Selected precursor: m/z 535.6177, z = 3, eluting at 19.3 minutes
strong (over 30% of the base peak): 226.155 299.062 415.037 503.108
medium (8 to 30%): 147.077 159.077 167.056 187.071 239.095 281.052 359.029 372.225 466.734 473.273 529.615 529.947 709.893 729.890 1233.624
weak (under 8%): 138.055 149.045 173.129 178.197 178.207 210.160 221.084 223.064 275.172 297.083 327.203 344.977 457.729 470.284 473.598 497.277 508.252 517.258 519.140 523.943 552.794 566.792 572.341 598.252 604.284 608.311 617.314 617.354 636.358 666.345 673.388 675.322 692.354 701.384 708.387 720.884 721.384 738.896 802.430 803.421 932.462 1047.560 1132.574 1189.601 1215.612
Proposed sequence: DAFNRAKETVTPKQ, probability 99%
PTMs: none | Intensity explained: 50% | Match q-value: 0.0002
Fragment assignments:
147.077 → y1
159.077 → a2
187.071 → b2
226.155 → internal-PK
275.172 → y2
327.203 → internal-TPK
372.225 → y3
457.729 → b8-H2O++
466.734 → b8++
470.284 → internal-NRAK
473.273 → y4
473.598 → y12+++
497.277 → y13+++
508.252 → b9-H2O++
517.258 → b9++
529.615 → parent-H2O+++
529.947 → parent-NH3+++
566.792 → b10++
572.341 → y5
604.284 → b5
608.311 → b11-H2O++
617.314 → b11++
636.358 → y11++
673.388 → y6
675.322 → b6
701.384 → y12-NH3++
709.893 → y12++
720.884 → b13-H2O++
721.384 → b13-H2O++ 13C
729.890 → b13++
802.430 → y7
803.421 → b7
932.462 → b8
1132.574 → b10
1215.612 → b11-H2O
1233.624 → b11

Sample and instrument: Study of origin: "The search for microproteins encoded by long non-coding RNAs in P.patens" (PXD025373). Sample from Physcomitrium patens. Conditions of this sample: material: gametophore; extract: endogenous peptides. No protease step here; the peptides were measured undigested. Mass spectrometer Q Exactive HF, fragmentation HCD.